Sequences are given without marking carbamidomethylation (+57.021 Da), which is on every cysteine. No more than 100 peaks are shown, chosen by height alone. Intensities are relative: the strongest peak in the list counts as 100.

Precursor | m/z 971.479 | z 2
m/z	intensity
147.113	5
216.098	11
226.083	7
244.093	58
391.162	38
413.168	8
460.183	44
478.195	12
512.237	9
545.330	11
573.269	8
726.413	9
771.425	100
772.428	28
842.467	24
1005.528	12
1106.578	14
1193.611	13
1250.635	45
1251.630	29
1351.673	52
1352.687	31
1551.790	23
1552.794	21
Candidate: NEFSITGSTYAPEGEVLK
Posterior probability: 0.99
Chemical formula: C86H132N20O31
Theoretical neutral mass: 1940.9367 Da
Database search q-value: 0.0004
Protein's organism: Mus musculus
Neutral mass: 1940.943 Da
Order taken from the database: N1-E2, P12-E13, G14-L17
Assigned peaks:
| m/z | ion |
|---|---|
| 147.11 | y1 |
| 216.10 | a2 |
| 226.08 | b2-H2O |
| 244.09 | b2 |
| 391.16 | b3 |
| 413.17 | PEGE internal |
| 460.18 | b4-H2O |
| 478.20 | b4 |
| 512.24 | PEGEV internal |
| 545.33 | y5 |
| 573.27 | b5-H2O |
| 771.43 | y7 |
| 772.43 | y7 isotope |
| 842.47 | y8 |
| 1005.53 | y9 |
| 1106.58 | y10 |
| 1193.61 | y11 |
| 1250.64 | y12 |
| 1251.63 | y12 isotope |
| 1351.67 | y13 |
| 1352.69 | y13 isotope |
| 1551.79 | y15 |
| 1552.79 | y15 isotope |

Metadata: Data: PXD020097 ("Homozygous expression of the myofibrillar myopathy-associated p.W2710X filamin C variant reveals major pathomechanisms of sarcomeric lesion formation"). Species of origin: Mus musculus. Recorded for this sample: material: soleus muscle fiber sarcoplasm, laser-microdissected; extract: tryptic digest. The enzyme used for digestion was trypsin. Recorded on Q Exactive.